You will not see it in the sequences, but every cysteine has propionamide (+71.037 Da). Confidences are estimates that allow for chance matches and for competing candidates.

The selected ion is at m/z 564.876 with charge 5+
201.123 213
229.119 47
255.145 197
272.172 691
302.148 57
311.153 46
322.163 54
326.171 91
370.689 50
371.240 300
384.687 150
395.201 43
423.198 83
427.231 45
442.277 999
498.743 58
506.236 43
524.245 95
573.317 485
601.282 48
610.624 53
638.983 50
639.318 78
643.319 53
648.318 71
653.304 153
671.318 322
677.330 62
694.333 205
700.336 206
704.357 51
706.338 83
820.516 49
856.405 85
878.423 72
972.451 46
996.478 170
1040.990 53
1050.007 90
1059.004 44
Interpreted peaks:
y4	442.277
y2	272.172
y5	573.317
b6	671.318
y3	371.240
internal LS	201.123
y2-NH3	255.145
b9	996.478
b6-H2O	653.304
b7++	384.687
b5	524.245
internal PLD	326.171
b20-H2O++	1050.007
y16++	856.405
b4	423.198
b20+++	706.338
y8	878.423
b18+++	648.318
b19+++	677.330
b9++	498.743
b17+++	610.624
a6	643.319
y6	704.357
internal DI	229.119
b20++	1059.004
b5-H2O	506.236
a4	395.201
Possible sequences: {"GDIHTFPLDLSNSAHHSLSSMMAVPR": "confident"}
Modified residues: none
Molecular formula: C121H190N36O38S2
Backbone bonds with an ion: 14 of 25
Precursor neutral mass: 2819.344 Da

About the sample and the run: Proteolysis: trypsin. The measurements used Orbitrap Exploris 240 as the mass spectrometer and HCD for fragmentation.